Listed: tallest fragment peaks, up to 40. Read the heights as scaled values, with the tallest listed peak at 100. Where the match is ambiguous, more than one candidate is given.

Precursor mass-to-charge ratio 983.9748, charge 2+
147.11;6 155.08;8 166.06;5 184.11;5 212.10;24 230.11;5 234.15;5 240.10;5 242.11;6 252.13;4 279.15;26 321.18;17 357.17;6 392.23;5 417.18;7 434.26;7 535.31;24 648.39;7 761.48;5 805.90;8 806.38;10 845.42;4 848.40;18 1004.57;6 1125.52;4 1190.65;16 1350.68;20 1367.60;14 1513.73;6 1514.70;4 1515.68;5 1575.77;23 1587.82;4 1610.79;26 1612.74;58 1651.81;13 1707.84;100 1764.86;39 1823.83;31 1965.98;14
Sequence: TTGPPYC[Carbamidomethyl]WNELITLSSK
Match probability: 99%
Modifications: carbamidomethylation on C7 | Mass error: -7.9 ppm | Matched intensity: 54% | Precursor neutral mass: 1965.935 Da | Residues whose order the peaks leave open: N9-E10
Interpreted peaks: y1 at 147.11 | internal-GP at 155.08 | y2 at 234.15 | b3-H2O at 242.11 | internal-GPP at 252.13 | y3 at 321.18 | b4 at 357.17 | y4 at 434.26 | y5 at 535.31 | y6 at 648.39 | y7 at 761.48 | y13++ at 805.90 | y14-H2O++ at 845.42 | y9 at 1004.57 | y10 at 1190.65 | y11 at 1350.68 | y12 at 1513.73 | b13-H2O at 1515.68 | y13 at 1610.79 | y14 at 1707.84 | y15 at 1764.86

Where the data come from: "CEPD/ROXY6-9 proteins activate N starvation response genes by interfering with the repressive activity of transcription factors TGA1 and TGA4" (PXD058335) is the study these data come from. The sample originates from Arabidopsis thaliana. Experimental condition: strain: Col-0; material: root; treatment: biotin 150 µM, 1 h; extract: streptavidin pull-down of biotinylated proteins. Proteins were digested with trypsin. Mass spectrometer: Q Exactive HF. Peaks come from MaxQuant's processed lists, in which most multiply charged fragments are given as 1+.